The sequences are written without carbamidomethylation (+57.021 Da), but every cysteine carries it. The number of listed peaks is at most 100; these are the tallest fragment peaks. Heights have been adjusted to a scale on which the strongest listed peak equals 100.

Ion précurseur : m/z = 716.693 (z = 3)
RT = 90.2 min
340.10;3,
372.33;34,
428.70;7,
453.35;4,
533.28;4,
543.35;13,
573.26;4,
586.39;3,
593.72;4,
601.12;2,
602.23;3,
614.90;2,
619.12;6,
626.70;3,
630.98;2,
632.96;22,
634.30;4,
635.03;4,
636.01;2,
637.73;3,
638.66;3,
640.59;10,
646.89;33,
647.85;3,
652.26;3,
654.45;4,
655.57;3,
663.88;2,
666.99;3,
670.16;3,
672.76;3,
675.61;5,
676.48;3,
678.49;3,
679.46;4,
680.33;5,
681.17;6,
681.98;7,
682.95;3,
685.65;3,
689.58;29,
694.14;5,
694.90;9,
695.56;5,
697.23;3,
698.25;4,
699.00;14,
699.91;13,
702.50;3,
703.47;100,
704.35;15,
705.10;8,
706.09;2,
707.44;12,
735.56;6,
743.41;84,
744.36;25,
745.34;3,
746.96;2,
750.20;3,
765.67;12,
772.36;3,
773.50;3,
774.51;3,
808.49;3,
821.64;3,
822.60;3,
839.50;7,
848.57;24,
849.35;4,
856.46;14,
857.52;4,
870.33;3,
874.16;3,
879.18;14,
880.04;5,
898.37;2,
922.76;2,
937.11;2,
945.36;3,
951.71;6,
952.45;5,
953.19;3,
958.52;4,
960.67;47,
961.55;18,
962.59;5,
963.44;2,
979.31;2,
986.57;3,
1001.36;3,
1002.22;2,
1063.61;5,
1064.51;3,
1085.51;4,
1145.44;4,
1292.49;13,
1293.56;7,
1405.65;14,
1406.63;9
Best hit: DLYNLMEHEFLPLDLASK
P(correct): 99%
Formula: C98H150N22O30S
Calculated mass: 2147.0609 Da
Bond coverage: 8 of 17
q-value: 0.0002
Precursor neutral mass: 2147.057 Da
Annotated peaks: 372.33 y7²⁺; 533.28 y5; 573.26 b9²⁺; 602.23 b5-NH3; 640.59 y16³⁺; 646.89 b10²⁺; 703.47 b11²⁺; 743.41 y7; 744.36 y7+i; 750.20 b6; 765.67 y13²⁺; 856.46 y8; 857.52 y8+i; 879.18 y15²⁺; 960.67 y16²⁺; 1145.44 b9; 1292.49 b10; 1293.56 b10+i; 1405.65 b11; 1406.63 b11+i

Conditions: Cleaved with trypsin. The fragments were produced by CID. Fragment masses are of low resolution, good to about 0.5 m/z.